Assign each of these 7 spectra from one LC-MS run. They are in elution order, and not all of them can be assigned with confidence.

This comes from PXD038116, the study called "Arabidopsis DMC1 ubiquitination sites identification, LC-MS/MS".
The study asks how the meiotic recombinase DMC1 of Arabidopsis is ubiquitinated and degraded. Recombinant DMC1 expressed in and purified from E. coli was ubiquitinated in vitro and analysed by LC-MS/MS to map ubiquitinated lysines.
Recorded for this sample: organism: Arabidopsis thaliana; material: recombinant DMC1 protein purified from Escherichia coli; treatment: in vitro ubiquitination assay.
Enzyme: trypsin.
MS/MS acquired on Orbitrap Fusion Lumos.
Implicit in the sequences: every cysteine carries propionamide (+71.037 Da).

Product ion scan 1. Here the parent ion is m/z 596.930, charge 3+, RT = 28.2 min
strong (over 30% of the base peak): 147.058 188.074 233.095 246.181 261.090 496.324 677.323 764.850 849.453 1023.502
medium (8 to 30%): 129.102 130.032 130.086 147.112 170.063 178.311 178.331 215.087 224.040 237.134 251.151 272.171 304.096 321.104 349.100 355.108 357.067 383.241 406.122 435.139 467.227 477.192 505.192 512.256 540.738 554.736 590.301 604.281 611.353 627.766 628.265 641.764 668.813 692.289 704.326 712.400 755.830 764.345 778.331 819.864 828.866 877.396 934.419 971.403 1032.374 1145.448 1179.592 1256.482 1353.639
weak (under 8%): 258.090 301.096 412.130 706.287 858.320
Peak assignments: {"147.112": "y1 +K", "246.181": "y2 +V", "383.241": "y3 +H", "496.324": "y4 +L", "611.353": "y5 +D", "712.400": "y6 +T", "849.453": "y7 +H", "1023.502": "y8 +C", "512.256": "y8++", "1179.592": "y10 +GV", "590.301": "y10++", "1353.639": "y11 +C", "677.323": "y11++", "764.345": "y12++ +C", "828.866": "y13++ +E", "261.090": "b2 +ME", "435.139": "b3 +C", "129.102": "y1-H2O", "130.086": "y1-NH3", "668.813": "y11-NH3++", "755.830": "y12-NH3++", "819.864": "y13-H2O++", "233.095": "a2", "237.134": "HV internal", "251.151": "LH internal", "304.096": "EC internal", "321.104": "CC-CO internal", "349.100": "CC internal", "406.122": "CCG internal", "467.227": "HTDL internal", "505.192": "CCGV internal", "764.850": "y12++ isotope"}
Interpretation: MECCGVCHTDLHVK as its M+1 isotope (0.99)

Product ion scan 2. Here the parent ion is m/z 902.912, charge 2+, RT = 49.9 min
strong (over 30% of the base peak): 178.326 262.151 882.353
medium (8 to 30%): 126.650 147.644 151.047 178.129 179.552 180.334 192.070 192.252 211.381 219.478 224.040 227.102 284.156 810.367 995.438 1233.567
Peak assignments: {"262.151": "y2 +SR", "882.353": "y8", "995.438": "y9 +L", "1233.567": "y11 +TH", "810.367": "b8"}
Interpretation: LATNGDTHLGGEDFDSR (0.90)

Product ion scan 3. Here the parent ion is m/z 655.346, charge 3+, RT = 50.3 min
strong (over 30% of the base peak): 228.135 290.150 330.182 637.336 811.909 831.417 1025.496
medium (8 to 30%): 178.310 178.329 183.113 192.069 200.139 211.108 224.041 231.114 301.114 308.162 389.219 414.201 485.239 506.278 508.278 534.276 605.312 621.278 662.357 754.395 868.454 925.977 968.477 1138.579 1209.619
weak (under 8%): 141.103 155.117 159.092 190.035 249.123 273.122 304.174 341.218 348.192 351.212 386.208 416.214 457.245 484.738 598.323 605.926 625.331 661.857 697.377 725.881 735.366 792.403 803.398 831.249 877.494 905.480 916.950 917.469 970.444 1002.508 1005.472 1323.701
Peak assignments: {"621.278": "y6", "831.417": "y8 +PL", "416.214": "y8++", "968.477": "y9 +H", "484.738": "y9++", "1025.496": "y10 +G", "1138.579": "y11 +L", "1209.619": "y12 +A", "605.312": "y12++", "661.857": "y13++ +I", "697.377": "y14++ +A", "725.881": "y15++ +G", "811.909": "y17++ +N(deam)G", "868.454": "y18++ +L", "228.135": "b2 +IN", "341.218": "b3 +L", "803.398": "y17-NH3++", "916.950": "y19-NH3++", "211.108": "b2-NH3", "200.139": "a2", "301.114": "N(deam)GGA internal", "485.239": "y9++ isotope", "662.357": "y13++ isotope"}
Interpretation: INLN(deam)GGAIALGHPLGCSGAR as its M+1 isotope (0.90)

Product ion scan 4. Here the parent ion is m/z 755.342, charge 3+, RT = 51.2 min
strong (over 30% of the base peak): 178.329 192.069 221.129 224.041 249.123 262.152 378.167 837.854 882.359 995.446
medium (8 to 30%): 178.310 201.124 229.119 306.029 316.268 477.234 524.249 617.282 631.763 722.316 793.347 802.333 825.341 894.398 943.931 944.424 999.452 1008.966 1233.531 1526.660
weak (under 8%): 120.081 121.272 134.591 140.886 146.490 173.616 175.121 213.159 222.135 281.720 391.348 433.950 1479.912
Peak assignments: {"175.121": "y1 +R", "262.152": "y2 +S", "524.249": "y4 +FD", "825.341": "y7 +GED", "882.359": "y8 +G", "995.446": "y9 +L", "617.282": "y11++ +TH", "802.333": "y15++", "837.854": "y16++ +A", "894.398": "y17++ +L", "943.931": "y18++ +V", "249.123": "b2 +TF", "378.167": "b3 +E", "477.234": "b4 +V", "944.424": "b18++", "999.452": "y19-H2O++", "221.129": "a2", "201.124": "EV-CO internal", "213.159": "VL internal", "229.119": "EV internal", "120.081": "immonium F"}
Interpretation: TFEVLATN(-nh3)GDTHLGGEDFDSR (0.70)

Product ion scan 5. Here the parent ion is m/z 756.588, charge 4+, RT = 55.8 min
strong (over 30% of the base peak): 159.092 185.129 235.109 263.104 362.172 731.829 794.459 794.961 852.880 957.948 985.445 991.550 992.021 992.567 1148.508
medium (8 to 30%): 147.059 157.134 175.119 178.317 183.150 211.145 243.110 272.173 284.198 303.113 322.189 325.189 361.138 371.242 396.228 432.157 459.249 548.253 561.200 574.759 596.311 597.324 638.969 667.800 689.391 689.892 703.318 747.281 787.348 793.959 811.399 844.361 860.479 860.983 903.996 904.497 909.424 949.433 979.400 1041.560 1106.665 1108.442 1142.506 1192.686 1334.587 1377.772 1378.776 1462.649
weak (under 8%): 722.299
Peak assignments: {"175.119": "y1 +R", "322.189": "y2 +F", "459.249": "y3 +H", "596.311": "y4 +H", "811.399": "y6 +SQ", "985.445": "y7 +C", "1148.508": "y8 +Y", "574.759": "y8++", "1334.587": "y9 +W", "667.800": "y9++", "703.318": "y10++ +A", "1462.649": "y11 +G", "731.829": "y11++", "852.880": "y13++ +NQ", "909.424": "y14++ +L", "957.948": "y15++ +P", "638.969": "y15+++", "263.104": "b2 +DF", "362.172": "b3 +V", "548.253": "b4 +W", "722.299": "b5 +C", "979.400": "b7 +QE", "1108.442": "b8 +E", "787.348": "y12-NH3++", "844.361": "y13-NH3++", "949.433": "y15-NH3++", "1142.506": "y18-NH3++", "235.109": "a2", "183.150": "PL-CO internal", "211.145": "PL internal", "243.110": "NQ internal", "303.113": "CQ internal", "325.189": "PLN internal", "432.157": "CQE internal", "561.200": "CQEE internal", "159.092": "immonium W"}
Interpretation: DFVWCQEEPLNQGAWYCSQHHFR as its M+1 isotope (0.99)

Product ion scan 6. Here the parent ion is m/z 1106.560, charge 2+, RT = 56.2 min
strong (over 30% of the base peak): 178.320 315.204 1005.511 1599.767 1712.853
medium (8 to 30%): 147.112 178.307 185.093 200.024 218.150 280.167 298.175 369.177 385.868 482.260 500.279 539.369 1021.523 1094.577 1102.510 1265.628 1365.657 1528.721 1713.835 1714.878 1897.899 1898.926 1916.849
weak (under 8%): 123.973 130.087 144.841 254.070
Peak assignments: {"147.112": "y1 +K", "218.150": "y2 +A", "315.204": "y3 +P", "1021.523": "y10", "1365.657": "y13 +TQD", "1528.721": "y14 +Y", "1599.767": "y15 +A", "1005.511": "y19++", "500.279": "b5", "1712.853": "b16", "1897.899": "b18 +GQ", "130.087": "y1-NH3", "298.175": "y3-NH3", "185.093": "b2-H2O", "369.177": "b4-H2O", "482.260": "b5-H2O"}
Interpretation: TTPSIIAYTQDGETLVGQPAK and a sodium ion in place of a proton (+21.982 Da), position not fixed by the fragments (0.90)

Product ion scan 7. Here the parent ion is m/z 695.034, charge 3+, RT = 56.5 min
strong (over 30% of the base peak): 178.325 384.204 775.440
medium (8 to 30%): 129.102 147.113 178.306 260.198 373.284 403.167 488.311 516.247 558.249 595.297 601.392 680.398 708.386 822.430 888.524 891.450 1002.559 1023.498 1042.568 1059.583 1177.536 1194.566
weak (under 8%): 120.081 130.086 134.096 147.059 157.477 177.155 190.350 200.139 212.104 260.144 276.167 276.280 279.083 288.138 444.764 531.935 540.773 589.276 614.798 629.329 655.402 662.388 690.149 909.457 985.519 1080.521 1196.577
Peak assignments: {"147.113": "y1 +K", "260.198": "y2 +L", "373.284": "y3 +I", "488.311": "y4 +D", "601.392": "y5 +L", "775.440": "y6 +C", "888.524": "y7 +I", "444.764": "y7++", "1002.559": "y8 +N", "1059.583": "y9 +G", "384.204": "b3 +VFH", "595.297": "b5 +PN", "708.386": "b6 +I", "822.430": "b7 +N", "909.457": "b8 +S", "1023.498": "b9 +N", "1080.521": "b10 +G", "540.773": "b10++", "1194.566": "b11 +N", "129.102": "y1-H2O", "130.086": "y1-NH3", "985.519": "y8-NH3", "1042.568": "y9-NH3", "891.450": "b8-H2O", "1177.536": "b11-NH3", "589.276": "b11-NH3++", "212.104": "PN internal", "260.144": "IC-CO internal", "288.138": "IC internal", "403.167": "CLD internal", "516.247": "ICLD internal", "120.081": "immonium F"}
Interpretation: VFHPNINSNGNICLDILK as its M+1 isotope (0.99)